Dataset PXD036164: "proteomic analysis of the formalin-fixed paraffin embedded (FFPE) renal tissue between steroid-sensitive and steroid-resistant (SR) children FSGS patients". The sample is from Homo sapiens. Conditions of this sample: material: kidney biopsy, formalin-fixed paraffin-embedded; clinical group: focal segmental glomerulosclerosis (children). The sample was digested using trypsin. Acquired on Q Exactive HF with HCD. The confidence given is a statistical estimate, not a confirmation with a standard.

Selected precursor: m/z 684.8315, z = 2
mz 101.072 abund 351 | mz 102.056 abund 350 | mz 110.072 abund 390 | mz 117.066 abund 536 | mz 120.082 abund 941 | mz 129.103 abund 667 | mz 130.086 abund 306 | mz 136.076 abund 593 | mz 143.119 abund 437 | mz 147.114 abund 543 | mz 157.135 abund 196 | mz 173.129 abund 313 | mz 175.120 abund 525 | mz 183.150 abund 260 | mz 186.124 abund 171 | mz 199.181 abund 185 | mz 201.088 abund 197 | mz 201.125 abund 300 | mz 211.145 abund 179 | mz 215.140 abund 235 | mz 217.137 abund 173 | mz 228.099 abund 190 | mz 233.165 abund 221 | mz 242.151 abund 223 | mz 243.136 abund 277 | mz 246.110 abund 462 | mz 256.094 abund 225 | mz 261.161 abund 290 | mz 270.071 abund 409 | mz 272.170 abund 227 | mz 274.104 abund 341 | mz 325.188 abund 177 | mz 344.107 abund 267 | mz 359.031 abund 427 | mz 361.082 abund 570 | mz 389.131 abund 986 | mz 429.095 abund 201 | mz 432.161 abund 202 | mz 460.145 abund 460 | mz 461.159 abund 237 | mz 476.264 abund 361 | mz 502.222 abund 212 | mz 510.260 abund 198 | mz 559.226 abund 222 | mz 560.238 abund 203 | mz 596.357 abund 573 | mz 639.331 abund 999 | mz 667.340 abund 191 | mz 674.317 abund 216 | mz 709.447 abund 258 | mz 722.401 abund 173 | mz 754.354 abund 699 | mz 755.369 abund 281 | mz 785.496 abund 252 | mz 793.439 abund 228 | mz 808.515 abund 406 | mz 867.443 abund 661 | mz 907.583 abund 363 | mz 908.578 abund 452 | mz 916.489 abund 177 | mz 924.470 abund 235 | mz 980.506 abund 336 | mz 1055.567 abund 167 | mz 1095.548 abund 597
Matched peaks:
| m/z | ion |
|---|---|
| 175.120 | y1+ |
| 476.264 | y4+ |
| 639.331 | y5+ |
| 754.354 | y6+ |
| 867.443 | y7+ |
| 980.506 | y8+ |
| 1095.548 | y9+ |
| 274.104 | b2+ |
| 389.131 | b3+ |
| 502.222 | b4+ |
| 256.094 | b2-H2O+ |
| 117.066 | a1+ |
| 246.110 | a2+ |
| 102.056 | imm(E) |
| 120.082 | imm(F) |
| 136.076 | imm(Y) |
Ranking:
#1 (+57.02)-SEDLLDYGPFR - 65%
#2 SE(+57.02)DLLDYGPFR - 10%
Same sequence; the site is what is uncertain.